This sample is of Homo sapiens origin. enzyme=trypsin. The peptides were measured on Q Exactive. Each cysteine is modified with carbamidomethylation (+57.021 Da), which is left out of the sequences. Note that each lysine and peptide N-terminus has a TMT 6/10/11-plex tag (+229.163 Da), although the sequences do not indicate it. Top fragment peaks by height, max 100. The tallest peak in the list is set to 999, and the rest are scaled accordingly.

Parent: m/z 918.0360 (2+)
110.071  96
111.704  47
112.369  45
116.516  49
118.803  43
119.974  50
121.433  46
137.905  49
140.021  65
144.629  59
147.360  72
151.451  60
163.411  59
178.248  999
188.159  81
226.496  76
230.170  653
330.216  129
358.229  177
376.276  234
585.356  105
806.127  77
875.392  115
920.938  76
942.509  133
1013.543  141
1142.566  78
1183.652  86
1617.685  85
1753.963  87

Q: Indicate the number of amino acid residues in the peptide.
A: It has 12 residues.

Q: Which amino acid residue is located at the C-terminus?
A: Lysine, i.e. K.

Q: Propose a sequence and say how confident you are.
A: QVQLEDAVALYK
Estimated probability: 0.99
Other possibilities: -

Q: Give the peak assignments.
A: 230.170 (whole tag); 358.229 (b1); 376.276 (y1); 585.356 (b3); 942.509 (b6); 1013.543 (b7); 1183.652 (b9)